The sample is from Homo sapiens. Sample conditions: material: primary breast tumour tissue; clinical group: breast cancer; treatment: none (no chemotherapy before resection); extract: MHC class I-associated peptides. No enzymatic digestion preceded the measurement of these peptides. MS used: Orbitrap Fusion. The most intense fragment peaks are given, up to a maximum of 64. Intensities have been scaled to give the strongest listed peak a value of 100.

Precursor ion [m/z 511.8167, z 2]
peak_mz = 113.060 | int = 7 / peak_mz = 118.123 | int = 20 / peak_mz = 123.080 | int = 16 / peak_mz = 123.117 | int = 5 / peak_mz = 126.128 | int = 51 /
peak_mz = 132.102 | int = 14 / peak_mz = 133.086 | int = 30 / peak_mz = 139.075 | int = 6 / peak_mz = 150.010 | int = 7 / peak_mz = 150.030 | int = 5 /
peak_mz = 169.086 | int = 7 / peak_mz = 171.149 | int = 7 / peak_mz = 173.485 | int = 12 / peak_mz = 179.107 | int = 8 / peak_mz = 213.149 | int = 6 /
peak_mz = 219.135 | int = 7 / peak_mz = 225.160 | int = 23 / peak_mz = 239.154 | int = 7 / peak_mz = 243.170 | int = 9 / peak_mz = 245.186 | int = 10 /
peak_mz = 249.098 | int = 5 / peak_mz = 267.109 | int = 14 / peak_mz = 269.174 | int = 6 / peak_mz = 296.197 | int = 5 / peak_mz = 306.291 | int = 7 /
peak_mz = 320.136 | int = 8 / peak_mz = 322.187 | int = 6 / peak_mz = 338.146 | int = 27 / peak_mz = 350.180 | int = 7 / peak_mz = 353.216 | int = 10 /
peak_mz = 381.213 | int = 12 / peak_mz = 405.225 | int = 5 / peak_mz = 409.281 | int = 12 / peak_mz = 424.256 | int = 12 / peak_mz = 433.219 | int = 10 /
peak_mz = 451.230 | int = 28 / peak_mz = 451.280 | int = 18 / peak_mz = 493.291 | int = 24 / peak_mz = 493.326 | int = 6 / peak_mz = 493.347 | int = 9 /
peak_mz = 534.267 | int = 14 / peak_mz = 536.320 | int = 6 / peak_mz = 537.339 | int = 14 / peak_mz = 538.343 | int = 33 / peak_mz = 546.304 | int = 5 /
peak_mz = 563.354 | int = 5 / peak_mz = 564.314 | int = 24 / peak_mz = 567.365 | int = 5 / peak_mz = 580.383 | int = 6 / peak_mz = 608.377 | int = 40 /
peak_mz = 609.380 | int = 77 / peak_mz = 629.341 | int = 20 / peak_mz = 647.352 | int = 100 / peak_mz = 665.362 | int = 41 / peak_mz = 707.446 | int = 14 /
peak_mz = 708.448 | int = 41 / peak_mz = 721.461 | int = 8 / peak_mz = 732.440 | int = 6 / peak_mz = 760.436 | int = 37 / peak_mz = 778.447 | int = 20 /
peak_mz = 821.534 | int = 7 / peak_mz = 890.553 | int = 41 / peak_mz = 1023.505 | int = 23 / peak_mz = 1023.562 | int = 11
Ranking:
1) EHALLTLLL: 99%
Chemical formula: C48H83N11O13
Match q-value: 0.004
Order not fixed by the main ion series: E1-H2
Peak identities:
| m/z | ion |
|---|---|
| 132.102 | y1 |
| 245.186 | y2 |
| 267.109 | b2 |
| 338.146 | b3 |
| 451.230 | b4 |
| 564.314 | b5 |
| 665.362 | b6 |
| 778.447 | b7 |
| 249.098 | b2-18 |
| 320.136 | b3-18 |
| 433.219 | b4-18 |
| 546.304 | b5-18 |
| 647.352 | b6-18 |
| 760.436 | b7-18 |
| 536.320 | a5 |
| 322.187 | int(HAL) |